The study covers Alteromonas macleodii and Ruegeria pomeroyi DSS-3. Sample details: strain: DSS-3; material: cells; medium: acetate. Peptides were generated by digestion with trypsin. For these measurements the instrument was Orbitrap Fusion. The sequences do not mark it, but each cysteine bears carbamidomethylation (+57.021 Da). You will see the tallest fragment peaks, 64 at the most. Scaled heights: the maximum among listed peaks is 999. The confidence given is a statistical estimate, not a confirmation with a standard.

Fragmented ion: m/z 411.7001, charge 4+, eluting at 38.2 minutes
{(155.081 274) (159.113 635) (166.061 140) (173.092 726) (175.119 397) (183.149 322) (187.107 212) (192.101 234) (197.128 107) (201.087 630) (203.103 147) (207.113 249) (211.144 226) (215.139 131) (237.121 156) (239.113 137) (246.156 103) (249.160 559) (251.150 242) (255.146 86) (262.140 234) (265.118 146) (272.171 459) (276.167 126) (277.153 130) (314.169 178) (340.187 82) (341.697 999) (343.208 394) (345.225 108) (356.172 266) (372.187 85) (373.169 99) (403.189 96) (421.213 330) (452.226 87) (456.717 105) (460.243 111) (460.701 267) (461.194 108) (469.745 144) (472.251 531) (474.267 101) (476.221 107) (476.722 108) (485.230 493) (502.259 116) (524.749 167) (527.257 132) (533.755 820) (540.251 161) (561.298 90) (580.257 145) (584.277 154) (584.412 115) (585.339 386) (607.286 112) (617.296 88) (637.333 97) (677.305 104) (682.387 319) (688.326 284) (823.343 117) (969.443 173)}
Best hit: AELYTPGGGRDHQDK - 99%
Modified residues: none
Elemental formula: C69H106N22O25
Precursor error: +0.8 ppm
Matched intensity: 31%
Bond coverage: 8 of 14
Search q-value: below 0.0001
Source protein: Hydrolase, carbon-nitrogen family (SPOA0076, Q5LLF1)
Precursor neutral mass: 1642.771 Da
Peak identities:
{(155.081 274) [n/a] (159.113 635) [n/a] (166.061 140) [n/a] (173.092 726) [a2] (175.119 397) [n/a] (183.149 322) [n/a] (187.107 212) [n/a] (192.101 234) [n/a] (197.128 107) [n/a] (201.087 630) [b2] (203.103 147) [n/a] (207.113 249) [n/a] (211.144 226) [n/a] (215.139 131) [n/a] (237.121 156) [n/a] (239.113 137) [n/a] (246.156 103) [n/a] (249.160 559) [n/a] (251.150 242) [n/a] (255.146 86) [n/a] (262.140 234) [y2] (265.118 146) [n/a] (272.171 459) [n/a] (276.167 126) [n/a] (277.153 130) [n/a] (314.169 178) [b3] (340.187 82) [n/a] (341.697 999) [n/a] (343.208 394) [n/a] (345.225 108) [n/a] (356.172 266) [y10 3+] (372.187 85) [y3-H2O] (373.169 99) [y3-NH3] (403.189 96) [n/a] (421.213 330) [n/a] (452.226 87) [n/a] (456.717 105) [y8 2+] (460.243 111) [n/a] (460.701 267) [n/a] (461.194 108) [n/a] (469.745 144) [n/a] (472.251 531) [n/a] (474.267 101) [n/a] (476.221 107) [y9-H2O 2+] (476.722 108) [y9-H2O 2+ isotope] (485.230 493) [y9 2+] (502.259 116) [n/a] (524.749 167) [y10-H2O 2+] (527.257 132) [y4] (533.755 820) [y10 2+] (540.251 161) [internal PGGGRD] (561.298 90) [n/a] (580.257 145) [n/a] (584.277 154) [y11 2+] (584.412 115) [n/a] (585.339 386) [n/a] (607.286 112) [n/a] (617.296 88) [n/a] (637.333 97) [n/a] (677.305 104) [n/a] (682.387 319) [n/a] (688.326 284) [n/a] (823.343 117) [n/a] (969.443 173) [y9]}